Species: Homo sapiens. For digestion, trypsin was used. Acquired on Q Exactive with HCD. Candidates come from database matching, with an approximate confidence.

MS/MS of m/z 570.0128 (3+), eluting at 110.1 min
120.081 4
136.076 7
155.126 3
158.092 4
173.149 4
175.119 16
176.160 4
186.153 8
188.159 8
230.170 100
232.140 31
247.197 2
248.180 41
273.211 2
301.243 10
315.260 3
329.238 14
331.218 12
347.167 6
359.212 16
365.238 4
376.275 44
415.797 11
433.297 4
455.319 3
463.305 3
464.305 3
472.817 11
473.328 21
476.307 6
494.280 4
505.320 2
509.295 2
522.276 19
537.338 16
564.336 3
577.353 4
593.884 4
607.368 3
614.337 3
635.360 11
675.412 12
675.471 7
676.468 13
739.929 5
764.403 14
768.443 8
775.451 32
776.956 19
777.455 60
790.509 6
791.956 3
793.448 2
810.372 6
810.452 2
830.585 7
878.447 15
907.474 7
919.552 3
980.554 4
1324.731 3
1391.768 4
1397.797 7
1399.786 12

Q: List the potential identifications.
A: [TMT6plex]-EYLENPK[TMT6plex]K[TMT6plex] [very likely, 95%]

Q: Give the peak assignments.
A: {"whole tag": 230.170, "y1": 376.275, "b2": 522.276, "y5++": 537.338, "b1": 359.212, "b5": 878.447, "b4": 764.403, "y7++": 675.412, "a1": 331.218, "y3++": 415.797, "y4++": 472.817, "b3": 635.360, "immonium Y": 136.076, "y3": 830.585, "y6++": 593.884, "a2": 494.280, "a3": 607.368, "y4-NH3++": 464.305, "p-NH3+++": 564.336}

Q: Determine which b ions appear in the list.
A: b1, b2, b3, b4 and b5.

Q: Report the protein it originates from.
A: Cytochrome c (CYCS, P99999), residues 67 to 74 (not unique: other genes encoding it, 2).

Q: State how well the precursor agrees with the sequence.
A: With a calculated m/z of 570.0131, the error comes to -0.6 ppm.